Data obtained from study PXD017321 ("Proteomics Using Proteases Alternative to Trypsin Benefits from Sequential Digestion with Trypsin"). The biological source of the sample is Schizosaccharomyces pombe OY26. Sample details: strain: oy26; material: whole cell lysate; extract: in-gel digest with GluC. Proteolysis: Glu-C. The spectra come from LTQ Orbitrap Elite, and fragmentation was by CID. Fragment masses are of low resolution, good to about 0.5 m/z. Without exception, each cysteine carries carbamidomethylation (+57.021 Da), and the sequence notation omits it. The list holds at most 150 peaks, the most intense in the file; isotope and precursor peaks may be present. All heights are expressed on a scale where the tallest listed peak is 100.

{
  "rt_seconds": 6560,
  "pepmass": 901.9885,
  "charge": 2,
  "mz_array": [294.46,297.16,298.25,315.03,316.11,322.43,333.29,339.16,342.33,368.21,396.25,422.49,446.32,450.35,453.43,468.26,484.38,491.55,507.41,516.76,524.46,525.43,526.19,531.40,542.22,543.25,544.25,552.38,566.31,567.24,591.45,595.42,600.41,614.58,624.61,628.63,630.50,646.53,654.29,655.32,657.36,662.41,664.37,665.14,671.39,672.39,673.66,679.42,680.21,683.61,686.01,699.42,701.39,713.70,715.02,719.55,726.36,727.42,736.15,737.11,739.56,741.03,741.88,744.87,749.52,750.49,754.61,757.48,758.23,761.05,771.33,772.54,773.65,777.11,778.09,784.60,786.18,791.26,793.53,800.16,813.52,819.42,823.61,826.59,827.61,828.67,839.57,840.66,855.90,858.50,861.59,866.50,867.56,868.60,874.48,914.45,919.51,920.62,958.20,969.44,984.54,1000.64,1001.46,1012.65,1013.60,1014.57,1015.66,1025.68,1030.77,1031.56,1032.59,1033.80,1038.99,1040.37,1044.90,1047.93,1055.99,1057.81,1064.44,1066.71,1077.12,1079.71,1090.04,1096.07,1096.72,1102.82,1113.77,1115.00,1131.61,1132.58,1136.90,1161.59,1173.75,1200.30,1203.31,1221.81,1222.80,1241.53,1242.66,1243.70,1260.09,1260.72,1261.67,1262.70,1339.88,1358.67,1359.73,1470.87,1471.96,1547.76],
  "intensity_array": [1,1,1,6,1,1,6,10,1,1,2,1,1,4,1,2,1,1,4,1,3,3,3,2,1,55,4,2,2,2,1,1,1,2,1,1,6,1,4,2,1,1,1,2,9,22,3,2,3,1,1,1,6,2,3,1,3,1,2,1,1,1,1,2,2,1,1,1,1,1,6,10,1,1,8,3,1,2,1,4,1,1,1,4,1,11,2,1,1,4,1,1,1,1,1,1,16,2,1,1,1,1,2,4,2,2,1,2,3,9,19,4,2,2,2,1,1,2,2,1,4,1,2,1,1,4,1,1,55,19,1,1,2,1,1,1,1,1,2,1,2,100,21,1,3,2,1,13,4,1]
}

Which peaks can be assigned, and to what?
m/z 333.29: y3
m/z 526.19: y5-NH3
m/z 543.25: y5
m/z 544.25: y5 isotope
m/z 630.50: b6
m/z 654.29: y6-H2O
m/z 672.39: y6
m/z 701.39: b7
m/z 749.52: y14 2+
m/z 771.33: y7
m/z 772.54: b8
m/z 773.65: b8 isotope
m/z 778.09: y15 2+
m/z 828.67: b16 2+
m/z 919.51: b9
m/z 920.62: b9 isotope
m/z 1031.56: y9
m/z 1032.59: b10
m/z 1131.61: b11
m/z 1132.58: b11 isotope
m/z 1242.66: b12-H2O
m/z 1260.72: b12
m/z 1261.67: b12 isotope
m/z 1339.88: b13-H2O
m/z 1470.87: b14
m/z 1471.96: b14 isotope

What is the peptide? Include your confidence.
1) TFGPKVAAFLVEPIQGE (confidence 0.99)